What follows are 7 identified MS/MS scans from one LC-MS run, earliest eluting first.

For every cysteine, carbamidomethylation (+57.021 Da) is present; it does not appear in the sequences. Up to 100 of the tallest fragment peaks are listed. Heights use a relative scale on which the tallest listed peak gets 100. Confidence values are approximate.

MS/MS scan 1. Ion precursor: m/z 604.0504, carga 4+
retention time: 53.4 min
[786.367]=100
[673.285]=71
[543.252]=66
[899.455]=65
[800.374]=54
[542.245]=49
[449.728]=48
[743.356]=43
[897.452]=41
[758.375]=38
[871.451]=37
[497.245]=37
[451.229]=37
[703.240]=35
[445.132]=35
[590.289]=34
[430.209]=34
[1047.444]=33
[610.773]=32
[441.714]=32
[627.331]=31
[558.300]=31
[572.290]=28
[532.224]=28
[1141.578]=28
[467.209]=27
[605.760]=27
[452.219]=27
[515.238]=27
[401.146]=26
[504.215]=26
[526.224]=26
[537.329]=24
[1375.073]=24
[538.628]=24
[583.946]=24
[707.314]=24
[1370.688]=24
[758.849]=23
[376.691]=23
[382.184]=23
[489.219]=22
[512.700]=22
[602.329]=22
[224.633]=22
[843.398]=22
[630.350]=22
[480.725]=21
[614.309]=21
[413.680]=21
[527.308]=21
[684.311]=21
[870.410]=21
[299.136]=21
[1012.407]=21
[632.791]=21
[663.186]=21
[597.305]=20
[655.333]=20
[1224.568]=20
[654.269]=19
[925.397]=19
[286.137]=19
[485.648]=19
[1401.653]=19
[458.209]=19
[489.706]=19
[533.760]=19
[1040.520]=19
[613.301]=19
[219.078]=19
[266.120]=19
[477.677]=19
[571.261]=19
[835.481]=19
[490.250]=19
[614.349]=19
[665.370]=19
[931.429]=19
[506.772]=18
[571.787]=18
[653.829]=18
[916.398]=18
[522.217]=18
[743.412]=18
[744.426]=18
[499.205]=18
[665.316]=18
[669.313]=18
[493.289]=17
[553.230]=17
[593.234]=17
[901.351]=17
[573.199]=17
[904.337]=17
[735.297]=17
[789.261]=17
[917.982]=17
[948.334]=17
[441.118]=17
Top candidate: LMCRPQIIELLDMGETTHQK, 0.90
PTMs: only the fixed ones; Monoisotopic mass: 2412.1964 Da; Bonds covered: 8 of 19; Neutral mass: 2412.172 Da
Fragment annotation: 786.367 b6 | 543.252 b4-H2O | 899.455 b7 | 800.374 y7 | 743.356 y6 | 758.375 a6 | 871.451 a7 | 441.714 b7-NH3 2+ | 1141.578 b9 | 614.309 y5 | 597.305 y5-NH3 | 1401.653 y12 | 571.261 y10-H2O 2+ | 931.429 y8 | 506.772 b8 2+ | 917.982 y16-H2O 2+

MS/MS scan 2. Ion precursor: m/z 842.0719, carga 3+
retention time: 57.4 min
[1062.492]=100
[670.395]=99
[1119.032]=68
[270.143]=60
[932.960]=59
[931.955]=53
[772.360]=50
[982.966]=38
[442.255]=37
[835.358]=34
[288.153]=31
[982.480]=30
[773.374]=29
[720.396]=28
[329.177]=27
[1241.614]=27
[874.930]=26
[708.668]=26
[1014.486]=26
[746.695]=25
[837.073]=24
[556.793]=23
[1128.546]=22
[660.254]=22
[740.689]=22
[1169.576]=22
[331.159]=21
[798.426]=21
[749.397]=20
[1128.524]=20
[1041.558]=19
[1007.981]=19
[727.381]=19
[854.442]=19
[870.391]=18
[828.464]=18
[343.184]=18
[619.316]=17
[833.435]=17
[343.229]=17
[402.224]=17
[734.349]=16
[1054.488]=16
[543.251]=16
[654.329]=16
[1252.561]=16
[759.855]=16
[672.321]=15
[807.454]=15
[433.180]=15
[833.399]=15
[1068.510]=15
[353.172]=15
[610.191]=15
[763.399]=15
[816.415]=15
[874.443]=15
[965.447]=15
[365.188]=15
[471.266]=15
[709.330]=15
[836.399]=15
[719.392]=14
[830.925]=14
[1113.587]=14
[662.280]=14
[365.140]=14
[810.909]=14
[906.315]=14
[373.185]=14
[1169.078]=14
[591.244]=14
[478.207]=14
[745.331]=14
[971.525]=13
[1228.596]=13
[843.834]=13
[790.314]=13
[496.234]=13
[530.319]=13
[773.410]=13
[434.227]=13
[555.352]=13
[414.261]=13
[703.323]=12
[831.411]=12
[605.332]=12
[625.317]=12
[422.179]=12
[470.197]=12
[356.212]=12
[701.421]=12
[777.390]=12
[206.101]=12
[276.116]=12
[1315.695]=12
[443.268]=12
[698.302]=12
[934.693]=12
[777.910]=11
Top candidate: TSVLCTDSYNASLAAYHPWIVR, 0.99
PTMs: only the fixed ones; Monoisotopic mass: 2523.2216 Da; Bonds covered: 11 of 21; Neutral mass: 2523.194 Da
Fragment annotation: 1062.492 y18 2+ | 670.395 y5 | 1119.032 y19 2+ | 270.143 b3-H2O | 931.955 y16 2+ | 288.153 b3 | 982.480 y17 2+ | 556.793 y9 2+ | 749.397 y13 2+ | 1041.558 y8 | 543.251 b5-H2O | 807.454 y6 | 874.443 y15 2+ | 836.399 precursor-NH3 3+ | 830.925 y14 2+ | 365.140 SYN internal | 373.185 VLC internal

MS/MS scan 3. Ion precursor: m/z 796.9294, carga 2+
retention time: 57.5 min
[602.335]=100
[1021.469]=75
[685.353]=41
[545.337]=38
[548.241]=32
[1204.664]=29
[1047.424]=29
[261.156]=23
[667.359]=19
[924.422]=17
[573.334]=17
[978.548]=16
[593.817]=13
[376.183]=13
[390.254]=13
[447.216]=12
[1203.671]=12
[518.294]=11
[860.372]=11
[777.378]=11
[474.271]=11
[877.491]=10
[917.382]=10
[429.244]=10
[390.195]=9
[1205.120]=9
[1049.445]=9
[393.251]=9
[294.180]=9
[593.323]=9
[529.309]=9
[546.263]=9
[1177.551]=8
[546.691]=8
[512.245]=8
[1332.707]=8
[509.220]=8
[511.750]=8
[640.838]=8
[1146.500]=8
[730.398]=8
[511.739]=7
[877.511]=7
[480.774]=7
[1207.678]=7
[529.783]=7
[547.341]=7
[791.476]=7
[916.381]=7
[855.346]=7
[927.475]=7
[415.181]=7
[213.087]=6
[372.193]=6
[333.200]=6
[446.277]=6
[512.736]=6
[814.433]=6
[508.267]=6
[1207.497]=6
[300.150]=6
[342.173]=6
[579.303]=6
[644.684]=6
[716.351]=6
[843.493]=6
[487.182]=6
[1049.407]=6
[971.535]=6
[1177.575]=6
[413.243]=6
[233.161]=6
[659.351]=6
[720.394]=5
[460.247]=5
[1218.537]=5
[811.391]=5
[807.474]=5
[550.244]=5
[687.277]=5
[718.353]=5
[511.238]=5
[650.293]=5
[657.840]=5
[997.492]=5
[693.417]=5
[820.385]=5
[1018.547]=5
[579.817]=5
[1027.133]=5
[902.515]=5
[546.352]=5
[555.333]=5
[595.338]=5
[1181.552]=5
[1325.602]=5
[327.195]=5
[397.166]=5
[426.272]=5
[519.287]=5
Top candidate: FIEPQTANLSVVFK, 0.90
PTMs: none; Monoisotopic mass: 1591.8610 Da; Bonds covered: 6 of 13; Neutral mass: 1591.844 Da
Fragment annotation: 602.335 y11 2+ | 261.156 b2 | 978.548 y9 | 593.817 y11-NH3 2+ | 1203.671 y11 | 390.195 b3 | 393.251 y3 | 294.180 y2 | 593.323 y11-H2O 2+ | 512.245 PQTAN internal | 1332.707 y12 | 877.511 y8 | 480.774 y9-H2O 2+ | 372.193 b3-H2O | 716.351 b6 | 233.161 a2 | 657.840 y12-H2O 2+ | 997.492 b9-NH3
Likely also present: GVLFGVPGAFTPGCSK (2+, m/z 797.40): 474.271 b5 | 573.334 b6 | 924.422 y9 | 1021.469 y10 | 1177.551 y12

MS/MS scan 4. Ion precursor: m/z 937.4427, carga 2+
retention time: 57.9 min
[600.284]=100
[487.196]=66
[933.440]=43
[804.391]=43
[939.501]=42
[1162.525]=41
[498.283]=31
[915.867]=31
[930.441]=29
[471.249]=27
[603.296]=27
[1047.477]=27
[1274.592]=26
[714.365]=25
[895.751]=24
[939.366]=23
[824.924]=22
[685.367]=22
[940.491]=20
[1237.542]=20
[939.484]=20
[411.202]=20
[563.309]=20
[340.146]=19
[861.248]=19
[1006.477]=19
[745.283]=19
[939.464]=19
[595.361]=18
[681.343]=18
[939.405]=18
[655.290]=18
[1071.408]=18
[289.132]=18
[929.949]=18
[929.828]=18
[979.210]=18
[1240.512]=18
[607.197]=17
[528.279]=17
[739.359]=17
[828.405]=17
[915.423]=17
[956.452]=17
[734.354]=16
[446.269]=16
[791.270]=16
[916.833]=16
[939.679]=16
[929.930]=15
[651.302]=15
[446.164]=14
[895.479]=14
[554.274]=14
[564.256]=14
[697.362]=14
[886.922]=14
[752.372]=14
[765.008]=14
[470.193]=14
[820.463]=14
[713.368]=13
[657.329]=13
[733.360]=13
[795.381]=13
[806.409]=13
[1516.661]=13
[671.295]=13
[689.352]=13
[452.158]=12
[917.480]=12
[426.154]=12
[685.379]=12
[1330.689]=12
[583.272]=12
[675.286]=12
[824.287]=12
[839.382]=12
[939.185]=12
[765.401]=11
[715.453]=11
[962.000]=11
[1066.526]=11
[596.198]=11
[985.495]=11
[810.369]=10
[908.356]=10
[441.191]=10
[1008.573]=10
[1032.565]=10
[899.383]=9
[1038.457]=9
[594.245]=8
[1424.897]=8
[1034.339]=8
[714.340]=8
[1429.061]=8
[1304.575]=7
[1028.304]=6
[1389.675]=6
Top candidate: EIDEILNNEAMELANR, 0.90
PTMs: none; Monoisotopic mass: 1872.8887 Da; Bonds covered: 7 of 15; Neutral mass: 1872.871 Da
Fragment annotation: 600.284 b5 | 487.196 b4 | 933.440 y8 | 804.391 y7 | 1047.477 y9 | 1274.592 y11 | 685.367 a6 | 340.146 b3-H2O | 915.423 y8-H2O | 446.164 NEAM internal | 713.368 b6 | 733.360 y6 | 810.369 b7-NH3

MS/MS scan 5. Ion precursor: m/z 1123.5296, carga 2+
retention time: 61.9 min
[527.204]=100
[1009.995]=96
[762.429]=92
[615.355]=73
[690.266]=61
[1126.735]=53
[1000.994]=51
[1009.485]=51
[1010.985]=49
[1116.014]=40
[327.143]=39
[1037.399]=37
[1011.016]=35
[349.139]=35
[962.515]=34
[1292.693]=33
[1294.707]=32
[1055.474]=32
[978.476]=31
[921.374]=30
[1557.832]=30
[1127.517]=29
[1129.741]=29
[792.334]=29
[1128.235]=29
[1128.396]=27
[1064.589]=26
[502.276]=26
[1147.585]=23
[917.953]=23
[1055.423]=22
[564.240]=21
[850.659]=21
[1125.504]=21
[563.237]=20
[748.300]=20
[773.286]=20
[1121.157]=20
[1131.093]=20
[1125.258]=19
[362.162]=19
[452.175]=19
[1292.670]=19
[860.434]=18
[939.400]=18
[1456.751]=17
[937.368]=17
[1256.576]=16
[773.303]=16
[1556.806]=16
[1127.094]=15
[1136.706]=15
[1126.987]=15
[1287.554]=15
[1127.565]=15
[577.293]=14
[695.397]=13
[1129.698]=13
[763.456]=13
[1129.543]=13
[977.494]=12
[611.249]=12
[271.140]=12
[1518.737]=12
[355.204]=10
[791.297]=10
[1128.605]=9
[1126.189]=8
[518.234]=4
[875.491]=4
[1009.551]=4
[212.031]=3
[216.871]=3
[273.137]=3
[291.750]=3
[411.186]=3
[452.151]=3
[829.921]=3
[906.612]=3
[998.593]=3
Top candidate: [+42.0106]-GEPSGGYTYTQTSIFLFHAK, 0.90
PTMs: acetylation on the N-terminus; Monoisotopic mass: 2245.0691 Da; Bonds covered: 10 of 19; Neutral mass: 2245.045 Da
Fragment annotation: 527.204 b6 | 1009.995 y18 2+ M+1 | 762.429 y6 | 615.355 y5 | 690.266 b7 | 1000.994 y18-NH3 2+ | 1009.485 y18 2+ | 1037.399 b10-H2O | 1292.693 y11 | 502.276 y4 | 1055.423 b10 | 452.175 b5-H2O | 860.434 y14 2+ | 773.303 b8-H2O | 1556.806 y13 | 355.204 y3 | 875.491 y7

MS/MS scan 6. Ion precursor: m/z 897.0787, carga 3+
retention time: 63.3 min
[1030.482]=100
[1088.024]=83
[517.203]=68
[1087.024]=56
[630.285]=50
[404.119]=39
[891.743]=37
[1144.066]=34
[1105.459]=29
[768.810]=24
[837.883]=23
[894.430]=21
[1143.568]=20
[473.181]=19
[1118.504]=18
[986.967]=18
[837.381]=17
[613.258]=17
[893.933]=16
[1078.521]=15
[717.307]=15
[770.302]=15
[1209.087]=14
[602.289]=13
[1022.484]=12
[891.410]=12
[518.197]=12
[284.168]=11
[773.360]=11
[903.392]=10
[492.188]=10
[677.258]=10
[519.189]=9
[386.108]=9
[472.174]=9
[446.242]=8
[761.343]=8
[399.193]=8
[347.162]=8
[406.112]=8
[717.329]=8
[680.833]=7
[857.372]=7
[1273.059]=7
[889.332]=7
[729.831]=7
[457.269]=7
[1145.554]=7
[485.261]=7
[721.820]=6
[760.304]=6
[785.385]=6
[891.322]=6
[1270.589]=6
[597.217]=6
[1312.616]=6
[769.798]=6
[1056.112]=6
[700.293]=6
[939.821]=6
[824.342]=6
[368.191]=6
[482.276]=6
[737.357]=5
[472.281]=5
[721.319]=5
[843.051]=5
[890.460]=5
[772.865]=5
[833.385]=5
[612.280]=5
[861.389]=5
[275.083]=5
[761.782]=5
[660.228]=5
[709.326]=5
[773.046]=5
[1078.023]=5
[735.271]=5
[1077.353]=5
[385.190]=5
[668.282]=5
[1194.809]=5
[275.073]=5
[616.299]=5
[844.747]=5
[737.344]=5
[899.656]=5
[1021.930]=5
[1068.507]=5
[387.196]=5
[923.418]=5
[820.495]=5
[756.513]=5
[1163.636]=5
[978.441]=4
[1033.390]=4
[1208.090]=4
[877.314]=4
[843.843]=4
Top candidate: CNELLSWLEANQLAEKDEFDHK, 0.99
PTMs: only the fixed ones; Monoisotopic mass: 2688.2490 Da; Bonds covered: 13 of 21; Neutral mass: 2688.214 Da
Fragment annotation: 1030.482 y17 2+ | 517.203 b4 | 1087.024 y18 2+ | 630.285 b5 | 404.119 b3 | 891.743 precursor-NH3 3+ M+1 | 1144.066 y19 2+ M+1 | 837.883 y14 2+ M+1 | 894.430 y15 2+ M+1 | 1143.568 y19 2+ | 1118.504 y9 | 986.967 y16 2+ | 837.381 y14 2+ | 613.258 b5-NH3 | 893.933 y15 2+ | 1078.521 y18-NH3 2+ | 602.289 a5 | 891.410 precursor-NH3 3+ | 284.168 y2 | 903.392 b7 | 386.108 b3-H2O | 399.193 y3 | 717.329 b6 | 1312.616 b11-H2O | 700.293 b6-NH3 | 737.357 y12 2+ | 772.865 y13 2+ | 612.280 b5-H2O | 275.083 b2 | 1078.023 y18-H2O 2+ | 616.299 y10 2+ | 978.441 y16-NH3 2+ | 1208.090 y20 2+

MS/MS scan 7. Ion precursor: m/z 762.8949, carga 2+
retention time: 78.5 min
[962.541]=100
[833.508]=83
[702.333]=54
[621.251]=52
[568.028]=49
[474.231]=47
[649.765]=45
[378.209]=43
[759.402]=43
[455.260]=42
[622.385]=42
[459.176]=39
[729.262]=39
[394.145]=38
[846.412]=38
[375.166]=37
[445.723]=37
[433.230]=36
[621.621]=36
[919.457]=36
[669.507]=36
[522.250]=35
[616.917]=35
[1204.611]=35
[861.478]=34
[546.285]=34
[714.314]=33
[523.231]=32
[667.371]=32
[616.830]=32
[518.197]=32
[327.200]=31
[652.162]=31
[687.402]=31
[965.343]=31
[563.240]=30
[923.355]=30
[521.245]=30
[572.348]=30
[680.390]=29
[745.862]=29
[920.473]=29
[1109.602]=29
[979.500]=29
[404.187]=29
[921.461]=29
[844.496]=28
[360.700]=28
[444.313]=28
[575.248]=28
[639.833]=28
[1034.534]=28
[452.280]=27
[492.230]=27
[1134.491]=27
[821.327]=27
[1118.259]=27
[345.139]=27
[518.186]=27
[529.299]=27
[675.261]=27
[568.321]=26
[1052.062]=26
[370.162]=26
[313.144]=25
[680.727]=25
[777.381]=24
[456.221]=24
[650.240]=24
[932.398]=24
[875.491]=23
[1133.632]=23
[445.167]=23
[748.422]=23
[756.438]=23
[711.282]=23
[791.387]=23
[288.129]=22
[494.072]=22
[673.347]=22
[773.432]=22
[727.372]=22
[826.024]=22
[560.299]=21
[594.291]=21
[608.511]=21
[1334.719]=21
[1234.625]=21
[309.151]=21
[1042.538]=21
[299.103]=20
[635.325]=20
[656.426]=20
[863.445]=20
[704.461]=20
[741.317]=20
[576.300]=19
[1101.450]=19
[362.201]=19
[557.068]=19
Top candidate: ATENFEEFLAILK, 0.90
PTMs: none; Monoisotopic mass: 1523.7872 Da; Bonds covered: 6 of 12; Neutral mass: 1523.775 Da
Fragment annotation: 962.541 y8 | 833.508 y7 | 563.240 b5 | 1109.602 y9 | 444.313 y4 | 1134.491 b10-H2O | 821.327 b7 | 675.261 b6-NH3 | 727.372 y12 2+ | 704.461 y6

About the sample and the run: Sample details: organism: Macaca fascicularis; material: sperm. Proteins were proteolysed with trypsin. Source instrument: timsTOF Pro.